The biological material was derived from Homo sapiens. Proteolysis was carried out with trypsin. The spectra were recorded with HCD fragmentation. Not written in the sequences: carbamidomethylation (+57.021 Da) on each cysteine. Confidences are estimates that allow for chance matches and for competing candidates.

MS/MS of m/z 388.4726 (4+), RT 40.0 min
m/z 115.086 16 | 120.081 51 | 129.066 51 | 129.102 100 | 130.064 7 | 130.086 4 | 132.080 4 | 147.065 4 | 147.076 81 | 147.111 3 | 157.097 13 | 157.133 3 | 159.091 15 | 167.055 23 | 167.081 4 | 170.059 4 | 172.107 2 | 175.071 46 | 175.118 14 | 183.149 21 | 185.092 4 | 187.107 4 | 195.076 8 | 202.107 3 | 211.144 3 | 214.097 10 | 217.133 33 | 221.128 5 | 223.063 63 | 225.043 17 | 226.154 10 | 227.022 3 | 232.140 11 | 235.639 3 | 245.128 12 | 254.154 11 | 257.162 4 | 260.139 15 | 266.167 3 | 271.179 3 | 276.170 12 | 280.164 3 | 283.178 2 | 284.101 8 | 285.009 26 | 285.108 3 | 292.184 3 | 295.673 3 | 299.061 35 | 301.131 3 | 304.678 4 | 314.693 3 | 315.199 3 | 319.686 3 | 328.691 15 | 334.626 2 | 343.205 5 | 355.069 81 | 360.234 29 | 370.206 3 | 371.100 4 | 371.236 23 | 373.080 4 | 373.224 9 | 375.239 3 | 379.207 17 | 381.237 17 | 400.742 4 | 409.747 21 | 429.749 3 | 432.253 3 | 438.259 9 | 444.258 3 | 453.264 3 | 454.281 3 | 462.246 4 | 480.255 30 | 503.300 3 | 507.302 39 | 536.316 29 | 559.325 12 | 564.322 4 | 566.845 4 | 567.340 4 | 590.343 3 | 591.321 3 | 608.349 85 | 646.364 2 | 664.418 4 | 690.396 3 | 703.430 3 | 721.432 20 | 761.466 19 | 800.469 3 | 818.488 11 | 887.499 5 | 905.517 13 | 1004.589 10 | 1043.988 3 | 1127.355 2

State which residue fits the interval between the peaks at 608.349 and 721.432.
A gap of 113.083 fits leucine or isoleucine (L/I), residue mass 113.084.

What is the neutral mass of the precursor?
Subtract 1.00728 from the m/z and multiply the result by 4: 1549.861 Da.

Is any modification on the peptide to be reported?
No, none to report.

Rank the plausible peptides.
SSPFKVSPLTFGRK
Posterior probability: 99%
Close rivals: nothing close

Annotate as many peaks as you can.
y1 (147.111), y3 (360.234), y4 (507.302), y4++ (254.154), y5 (608.349), y5++ (304.678), y6 (721.432), y7 (818.488), y7++ (409.747), y8 (905.517), y8++ (453.264), y9 (1004.589), y10++ (566.845), b2 (175.071), y1-H2O (129.102), y1-NH3 (130.086), y3-NH3 (343.205), y3-NH3++ (172.107), y5-H2O (590.343), y5-NH3 (591.321), y5-H2O++ (295.673), y6-H2O (703.430), y7-H2O (800.469), y7-H2O++ (400.742), y8-H2O (887.499), y8-H2O++ (444.258), a2 (147.076), KVS internal (315.199), PFK internal (373.224), FKV internal (375.239), TFGR internal (462.246), PFKVS internal (559.325), Imm-F (120.081)

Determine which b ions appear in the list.
b2.

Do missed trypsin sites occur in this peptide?
After K5 and R13; 2 in total.

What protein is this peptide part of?
Caveolae-associated protein 2 (CAVIN2, O95810), residues 287 to 300.

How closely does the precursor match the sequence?
The deviation from the calculated m/z of 388.4727 is -0.2 ppm.